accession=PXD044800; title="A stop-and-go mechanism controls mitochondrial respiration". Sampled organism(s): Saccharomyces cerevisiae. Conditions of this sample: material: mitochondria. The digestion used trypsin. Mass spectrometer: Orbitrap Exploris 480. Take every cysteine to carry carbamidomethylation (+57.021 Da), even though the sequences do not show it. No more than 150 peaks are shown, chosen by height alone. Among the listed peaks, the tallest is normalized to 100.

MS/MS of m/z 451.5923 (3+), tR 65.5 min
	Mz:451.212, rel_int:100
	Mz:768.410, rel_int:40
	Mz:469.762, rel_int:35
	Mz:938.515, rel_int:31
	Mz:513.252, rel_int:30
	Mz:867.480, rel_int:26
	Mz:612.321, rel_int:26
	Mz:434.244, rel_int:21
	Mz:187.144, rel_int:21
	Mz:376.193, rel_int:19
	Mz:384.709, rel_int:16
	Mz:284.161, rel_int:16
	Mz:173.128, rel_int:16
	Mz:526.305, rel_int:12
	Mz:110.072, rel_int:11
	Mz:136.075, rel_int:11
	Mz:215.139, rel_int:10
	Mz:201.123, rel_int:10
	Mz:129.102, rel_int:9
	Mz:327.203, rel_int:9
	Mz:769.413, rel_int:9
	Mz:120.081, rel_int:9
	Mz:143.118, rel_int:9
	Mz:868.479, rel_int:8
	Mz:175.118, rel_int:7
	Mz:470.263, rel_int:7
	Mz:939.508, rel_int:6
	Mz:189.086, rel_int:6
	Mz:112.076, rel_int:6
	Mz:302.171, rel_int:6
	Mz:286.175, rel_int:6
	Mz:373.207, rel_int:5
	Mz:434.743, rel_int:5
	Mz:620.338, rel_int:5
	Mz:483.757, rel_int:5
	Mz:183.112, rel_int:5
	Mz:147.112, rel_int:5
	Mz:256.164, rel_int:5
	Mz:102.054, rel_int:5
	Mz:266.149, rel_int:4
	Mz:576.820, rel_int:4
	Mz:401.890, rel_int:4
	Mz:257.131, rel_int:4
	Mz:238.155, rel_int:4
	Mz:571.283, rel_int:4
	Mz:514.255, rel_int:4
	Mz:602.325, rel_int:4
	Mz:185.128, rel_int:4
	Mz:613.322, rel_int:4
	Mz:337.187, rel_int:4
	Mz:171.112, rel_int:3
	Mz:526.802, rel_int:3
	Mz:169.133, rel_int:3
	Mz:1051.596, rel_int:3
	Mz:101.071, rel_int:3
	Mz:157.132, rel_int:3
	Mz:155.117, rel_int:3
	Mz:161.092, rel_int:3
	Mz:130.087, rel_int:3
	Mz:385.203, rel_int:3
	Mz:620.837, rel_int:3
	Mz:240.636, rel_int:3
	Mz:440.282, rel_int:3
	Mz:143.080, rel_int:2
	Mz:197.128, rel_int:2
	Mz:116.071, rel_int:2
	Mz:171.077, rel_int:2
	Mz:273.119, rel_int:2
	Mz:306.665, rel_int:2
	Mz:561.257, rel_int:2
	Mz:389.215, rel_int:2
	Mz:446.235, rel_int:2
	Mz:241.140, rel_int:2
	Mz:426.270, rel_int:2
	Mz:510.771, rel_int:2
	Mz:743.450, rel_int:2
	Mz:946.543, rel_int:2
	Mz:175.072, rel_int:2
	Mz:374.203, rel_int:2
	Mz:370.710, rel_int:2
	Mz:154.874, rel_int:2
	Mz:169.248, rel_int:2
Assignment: ISTLAVK[Formyl]VHGGSR 90%
Calculated mass: 1351.7572 Da
Precursor mass error: -1.6 ppm
Backbone bonds with an ion: 10 of 12
Neutral mass: 1351.755 Da
Stretches of unproven order: G10-S12
Annotated peaks: 110.072: Imm-H, 143.118: int(AV-CO), 157.132: int(LA-CO), 161.092: int(ST-CO), 171.077: int(ST-H2O), 171.112: int(AV), 173.128: a2, 175.118: y1, 183.112: b2-H2O, 185.128: int(LA), 187.144: int(TL-CO), 189.086: int(ST), 197.128: int(TL-H2O), 201.123: b2, 215.139: int(TL), 256.164: int(VK[Formyl]), 257.131: y5++, 284.161: b3-H2O, 286.175: int(TLA), 302.171: b3, 306.665: y6++, 327.203: int(AVK[Formyl]), 373.207: int(STLA), 376.193: y4, 384.709: y7++, 426.270: int(AVK[Formyl]V), 434.244: y8++, 434.743: y8++ M+1, 469.762: y9++, 470.263: y9++ M+1, 513.252: y5, 514.255: y5 M+1, 526.305: y10++, 612.321: y6, 613.322: y6 M+1, 620.338: y12++, 620.837: y12++ M+1, 768.410: y7, 769.413: y7 M+1, 867.480: y8, 868.479: y8 M+1, 938.515: y9, 1051.596: y10